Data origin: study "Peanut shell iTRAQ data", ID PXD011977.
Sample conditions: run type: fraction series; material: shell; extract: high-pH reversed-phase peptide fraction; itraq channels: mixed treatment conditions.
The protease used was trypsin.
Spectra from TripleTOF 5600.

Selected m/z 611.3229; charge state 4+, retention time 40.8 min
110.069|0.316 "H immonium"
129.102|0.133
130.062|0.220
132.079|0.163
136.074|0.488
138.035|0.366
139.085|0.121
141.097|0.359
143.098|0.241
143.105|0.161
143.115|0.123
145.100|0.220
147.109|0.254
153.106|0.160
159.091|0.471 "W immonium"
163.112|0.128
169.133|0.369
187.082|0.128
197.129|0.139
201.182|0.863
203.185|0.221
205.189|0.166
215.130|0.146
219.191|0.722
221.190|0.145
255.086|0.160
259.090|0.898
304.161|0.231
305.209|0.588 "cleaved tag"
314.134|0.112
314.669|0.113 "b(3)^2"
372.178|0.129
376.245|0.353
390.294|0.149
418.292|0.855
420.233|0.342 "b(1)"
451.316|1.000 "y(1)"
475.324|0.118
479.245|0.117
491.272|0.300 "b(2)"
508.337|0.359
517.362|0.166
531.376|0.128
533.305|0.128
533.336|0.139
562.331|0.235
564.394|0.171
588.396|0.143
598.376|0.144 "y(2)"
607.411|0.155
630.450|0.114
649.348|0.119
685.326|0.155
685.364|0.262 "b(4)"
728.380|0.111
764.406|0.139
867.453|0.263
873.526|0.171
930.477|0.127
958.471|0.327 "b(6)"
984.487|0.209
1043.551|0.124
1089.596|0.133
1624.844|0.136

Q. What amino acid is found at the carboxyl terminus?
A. K (lysine).

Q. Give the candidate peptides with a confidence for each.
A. (+304.21)-DAHGIC(+57.02)ILTEWDEFK(+304.21)
Confidence in the match: 99%

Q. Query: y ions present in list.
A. y1 and y2.

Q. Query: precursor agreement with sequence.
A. The deviation from the calculated m/z of 611.3200 is +4.7 ppm.